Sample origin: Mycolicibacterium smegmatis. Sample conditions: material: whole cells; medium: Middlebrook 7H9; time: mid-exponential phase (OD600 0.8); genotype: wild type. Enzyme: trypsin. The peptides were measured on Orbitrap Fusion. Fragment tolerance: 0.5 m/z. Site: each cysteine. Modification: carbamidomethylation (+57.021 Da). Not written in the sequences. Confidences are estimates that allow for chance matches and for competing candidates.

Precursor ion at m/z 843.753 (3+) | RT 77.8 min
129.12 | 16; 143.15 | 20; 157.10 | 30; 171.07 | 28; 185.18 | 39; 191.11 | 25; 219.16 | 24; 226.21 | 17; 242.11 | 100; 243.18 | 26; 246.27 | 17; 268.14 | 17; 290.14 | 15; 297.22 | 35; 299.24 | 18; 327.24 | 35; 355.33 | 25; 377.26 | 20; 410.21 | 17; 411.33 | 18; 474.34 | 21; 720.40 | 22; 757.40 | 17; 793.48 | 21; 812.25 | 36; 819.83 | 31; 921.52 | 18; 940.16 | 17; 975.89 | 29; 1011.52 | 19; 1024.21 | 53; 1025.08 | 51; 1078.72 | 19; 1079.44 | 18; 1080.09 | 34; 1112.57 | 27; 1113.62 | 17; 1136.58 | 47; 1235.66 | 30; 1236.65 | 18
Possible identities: {"LAGLQPAGAICEIVSQKDEGDMAR": "99%"}
Modifications: only the fixed ones
Elemental formula: C105H177N31O37S2
Calculated mass: 2528.2363 Da
Matched intensity: 47%
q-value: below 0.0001
Precursor neutral mass: 2528.237 Da
Peaks accounted for: y2 at 246.27, y3 at 377.26, y7 at 793.48, y8 at 921.52, y10 at 1136.58, y11 at 1235.66, y14^2 at 819.83, y17^2 at 940.16, y18^2 at 975.89, y19^2 at 1024.21, b2 at 185.18, b3 at 242.11, b4 at 355.33, y4-H2O at 474.34, a2 or y1-H2O at 157.10, y11 13C at 1236.65